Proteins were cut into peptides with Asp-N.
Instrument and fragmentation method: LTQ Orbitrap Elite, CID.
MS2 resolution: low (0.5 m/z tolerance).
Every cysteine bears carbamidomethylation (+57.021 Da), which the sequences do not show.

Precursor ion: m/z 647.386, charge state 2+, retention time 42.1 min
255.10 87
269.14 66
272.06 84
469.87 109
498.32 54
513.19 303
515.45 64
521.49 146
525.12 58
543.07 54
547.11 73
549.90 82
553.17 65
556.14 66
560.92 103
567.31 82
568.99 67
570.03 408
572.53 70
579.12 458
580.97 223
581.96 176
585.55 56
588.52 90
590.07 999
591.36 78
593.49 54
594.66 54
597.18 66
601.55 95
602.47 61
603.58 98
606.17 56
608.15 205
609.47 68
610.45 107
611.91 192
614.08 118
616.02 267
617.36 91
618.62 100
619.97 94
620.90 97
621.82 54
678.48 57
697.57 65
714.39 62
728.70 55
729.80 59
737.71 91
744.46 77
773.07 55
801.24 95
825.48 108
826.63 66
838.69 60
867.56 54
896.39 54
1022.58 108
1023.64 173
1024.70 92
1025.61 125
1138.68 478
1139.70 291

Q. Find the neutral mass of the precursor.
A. Taking the proton mass 1.00728 off the m/z and then multiplying by 2 gives 1292.757 Da.

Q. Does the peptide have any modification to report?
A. None.

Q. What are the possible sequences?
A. DRPKLSKSLLH (very high, 99%)

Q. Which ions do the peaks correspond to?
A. y10(2+) 590.07, b10 1138.68, b10(2+) 570.03, b9(2+) 513.19, b10 isotope 1139.70, y10-H2O(2+) 580.97, b9 1025.61, y9 1022.58, b7 825.48, b5 610.45, b2-NH3 255.10, b2 272.06, y2 269.14, b7 isotope 826.63

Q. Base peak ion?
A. Ion: y10(2+). m/z: 590.07. Corresponds to the last 10 residues (RPKLSKSLLH), charge 2+.

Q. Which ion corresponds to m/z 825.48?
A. The identity of the m/z 825.48 peak is b7: the first 7 residues (DRPKLSK), charge 1+.

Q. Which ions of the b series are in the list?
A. b2, b5, b7, b9 and b10.